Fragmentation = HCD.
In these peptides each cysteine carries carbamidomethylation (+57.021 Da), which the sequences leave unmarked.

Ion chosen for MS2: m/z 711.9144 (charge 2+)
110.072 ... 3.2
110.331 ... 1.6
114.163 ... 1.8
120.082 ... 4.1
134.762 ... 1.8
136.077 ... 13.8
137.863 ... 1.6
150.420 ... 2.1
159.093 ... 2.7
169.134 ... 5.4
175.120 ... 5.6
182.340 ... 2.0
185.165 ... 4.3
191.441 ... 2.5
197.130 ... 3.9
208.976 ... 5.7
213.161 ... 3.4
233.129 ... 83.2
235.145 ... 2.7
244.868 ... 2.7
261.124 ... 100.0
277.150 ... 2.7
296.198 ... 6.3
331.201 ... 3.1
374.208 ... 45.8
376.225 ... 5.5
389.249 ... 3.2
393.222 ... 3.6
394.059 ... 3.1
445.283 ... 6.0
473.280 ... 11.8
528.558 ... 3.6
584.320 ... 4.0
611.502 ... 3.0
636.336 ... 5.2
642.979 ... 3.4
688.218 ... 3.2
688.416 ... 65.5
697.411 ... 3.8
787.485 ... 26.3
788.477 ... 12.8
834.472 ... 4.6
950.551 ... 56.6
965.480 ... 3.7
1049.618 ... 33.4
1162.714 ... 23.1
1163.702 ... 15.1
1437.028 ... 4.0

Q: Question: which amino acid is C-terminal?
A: The residue is arginine (R).

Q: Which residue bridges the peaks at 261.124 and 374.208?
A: The two peaks differ by 113.084; this matches leucine or isoleucine (L/I), residue mass 113.084.

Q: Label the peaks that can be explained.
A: immonium F (120.082), immonium Y (136.077), VP-CO internal (169.134), y1 (175.120), LV-CO internal (185.165), VP internal (197.130), LV internal (213.161), a2 (233.129), b2 (261.124), VPV internal (296.198), b3 (374.208), YLV internal (376.225), y3 (393.222), a4 (445.283), b4 (473.280), b5 (636.336), y6 (688.416), y7 (787.485), y8 (950.551), y9 (1049.618)

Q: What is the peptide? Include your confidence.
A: PYLVYVPVVAFR
Probability: 99%
Lower-ranked matches: -

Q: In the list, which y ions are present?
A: y1, y3, y6, y7, y8 and y9.

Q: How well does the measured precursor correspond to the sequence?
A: The calculated m/z equals 711.9108; accordingly, the error equals +5.0 ppm.

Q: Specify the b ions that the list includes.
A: b2, b3, b4 and b5.

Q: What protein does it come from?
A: Sphingosine kinase 1 (SPHK1, Q9NYA1), residues 317 to 328.